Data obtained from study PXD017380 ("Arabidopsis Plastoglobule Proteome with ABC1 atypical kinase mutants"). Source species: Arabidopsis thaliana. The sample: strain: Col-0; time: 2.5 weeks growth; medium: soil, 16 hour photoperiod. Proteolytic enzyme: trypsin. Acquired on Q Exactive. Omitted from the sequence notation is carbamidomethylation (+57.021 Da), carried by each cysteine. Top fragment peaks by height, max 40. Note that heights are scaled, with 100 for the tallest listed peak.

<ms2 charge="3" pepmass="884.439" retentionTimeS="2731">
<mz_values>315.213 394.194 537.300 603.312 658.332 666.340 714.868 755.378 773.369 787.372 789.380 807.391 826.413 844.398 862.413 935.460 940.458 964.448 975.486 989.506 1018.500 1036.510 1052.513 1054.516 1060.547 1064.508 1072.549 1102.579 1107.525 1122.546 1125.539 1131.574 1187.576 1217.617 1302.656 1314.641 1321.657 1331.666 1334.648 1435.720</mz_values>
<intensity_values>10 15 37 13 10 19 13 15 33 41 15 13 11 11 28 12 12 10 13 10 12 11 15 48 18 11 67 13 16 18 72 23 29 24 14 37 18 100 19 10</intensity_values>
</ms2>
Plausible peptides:
#1 LTGTDVGYPGGLWFDPLGW(+15.99)GSGSPAK: 0.40
Observed mass: 2650.295 Da
Peak annotations: {"y(7)": 603.312, "y(9)": 862.413, "y(10)": 975.486, "y(11)": 1072.549, "y(12)": 1187.576, "y(13)": 1334.648, "b(8)": 807.391, "b(11)": 1018.500, "b(12)": 1131.574, "y(8)-H2O": 787.372, "y(8)-H2O(2+)": 394.194, "y(9)-H2O": 844.398, "b(8)-H2O": 789.380}